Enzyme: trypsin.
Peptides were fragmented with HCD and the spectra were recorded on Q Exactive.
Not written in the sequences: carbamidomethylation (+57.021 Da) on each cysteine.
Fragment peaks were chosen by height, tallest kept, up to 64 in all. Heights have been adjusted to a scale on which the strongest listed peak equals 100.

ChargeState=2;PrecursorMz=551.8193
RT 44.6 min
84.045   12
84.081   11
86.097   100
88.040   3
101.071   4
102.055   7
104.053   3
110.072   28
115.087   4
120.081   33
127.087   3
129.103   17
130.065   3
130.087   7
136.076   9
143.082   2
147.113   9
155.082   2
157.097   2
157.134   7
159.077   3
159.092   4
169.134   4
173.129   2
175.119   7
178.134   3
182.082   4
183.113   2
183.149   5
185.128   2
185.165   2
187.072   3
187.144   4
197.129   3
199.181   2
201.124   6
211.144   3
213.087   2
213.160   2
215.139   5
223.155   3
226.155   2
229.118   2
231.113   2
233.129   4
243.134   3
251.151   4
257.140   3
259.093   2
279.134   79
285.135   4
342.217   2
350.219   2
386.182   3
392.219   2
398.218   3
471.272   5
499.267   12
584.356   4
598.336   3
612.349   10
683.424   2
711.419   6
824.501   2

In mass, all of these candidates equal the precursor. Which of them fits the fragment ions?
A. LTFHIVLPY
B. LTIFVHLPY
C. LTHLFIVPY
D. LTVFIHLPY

LTFHIVLPY (A).

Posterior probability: 98%
Peak annotations: y1 = 182.08, y2 = 279.13, y3 = 392.22, b2 = 215.14, b4 = 499.27, b5 = 612.35, b6 = 711.42, b7 = 824.50, b2-H2O = 197.13, a2 = 187.14, a4 = 471.27, a5 = 584.36, a6 = 683.42, internal-LP-CO = 183.15, internal-IV-CO = 185.17, internal-LP = 211.14, internal-IV = 213.16, internal-HI-CO = 223.16, internal-HI = 251.15, internal-FH-CO = 257.14, internal-FH = 285.14, internal-HIV = 350.22, internal-TFH = 386.18, internal-FHI = 398.22, imm L/I = 86.10, imm H = 110.07, imm F = 120.08, imm Y = 136.08